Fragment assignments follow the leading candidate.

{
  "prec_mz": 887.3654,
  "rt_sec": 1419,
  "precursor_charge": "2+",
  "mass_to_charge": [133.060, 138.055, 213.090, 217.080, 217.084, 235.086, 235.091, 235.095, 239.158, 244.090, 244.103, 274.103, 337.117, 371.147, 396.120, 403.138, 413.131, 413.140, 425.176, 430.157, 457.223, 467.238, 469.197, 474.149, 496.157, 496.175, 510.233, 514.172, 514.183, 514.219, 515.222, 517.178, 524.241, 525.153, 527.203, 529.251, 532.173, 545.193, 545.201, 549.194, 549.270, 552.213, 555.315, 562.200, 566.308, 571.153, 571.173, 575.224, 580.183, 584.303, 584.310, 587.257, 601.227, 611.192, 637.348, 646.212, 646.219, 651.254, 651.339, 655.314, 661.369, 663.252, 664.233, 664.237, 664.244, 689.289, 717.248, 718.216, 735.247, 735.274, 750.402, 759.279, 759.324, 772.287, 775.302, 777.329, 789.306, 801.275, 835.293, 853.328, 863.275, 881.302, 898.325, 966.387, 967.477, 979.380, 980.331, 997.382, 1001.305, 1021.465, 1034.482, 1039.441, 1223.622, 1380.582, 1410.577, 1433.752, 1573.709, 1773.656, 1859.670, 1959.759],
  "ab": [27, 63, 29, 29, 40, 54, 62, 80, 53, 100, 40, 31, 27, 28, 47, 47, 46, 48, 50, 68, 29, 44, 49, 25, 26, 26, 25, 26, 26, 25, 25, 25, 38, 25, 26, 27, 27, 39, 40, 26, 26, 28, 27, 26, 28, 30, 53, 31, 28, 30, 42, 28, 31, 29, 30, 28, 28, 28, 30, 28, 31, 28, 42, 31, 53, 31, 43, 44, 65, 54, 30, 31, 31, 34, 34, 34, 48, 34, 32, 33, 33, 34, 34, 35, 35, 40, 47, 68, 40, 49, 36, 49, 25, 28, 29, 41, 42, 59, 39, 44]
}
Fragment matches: [(217.080, "y(2)-H2O"), (235.091, "y(2)"), (274.103, "a(3)"), (403.138, "y(4)-H2O"), (430.157, "internal DQGE"), (474.149, "b(5)"), (571.173, "b(6)-NH3"), (646.219, "y(6)-H2O"), (664.244, "y(6)"), (717.248, "b(7)-H2O"), (735.247, "b(7)"), (759.324, "y(7)-H2O"), (777.329, "y(7)"), (881.302, "b(8)-NH3"), (898.325, "b(8)"), (979.380, "b(9)-H2O"), (997.382, "b(9)"), (1021.465, "y(9)-H2O"), (1039.441, "y(9)"), (1410.577, "b(13)")]
Candidate: GDEGDNFYVIDQGETD, 0.90
Formula: C74H104N18O33
Precursor error: +8.4 ppm
Explained intensity: 23%
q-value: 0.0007
Taxon: Homo sapiens
Precursor neutral mass: 1772.716 Da

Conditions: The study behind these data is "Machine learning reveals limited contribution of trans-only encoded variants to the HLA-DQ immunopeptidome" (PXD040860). The sample is from Homo sapiens. Recorded for this sample: run type: fraction series; strain: IHW09084; material: HLA-homozygous B lymphoblastoid cells; medium: RPMI with 15% fetal bovine serum and sodium pyruvate; extract: HLA-DQ-bound peptides (SPVL3 antibody affinity eluate); fraction: RP-HPLC fraction 21. These are peptides measured without any protease digest. The experiment used TripleTOF 5600 as its mass spectrometer.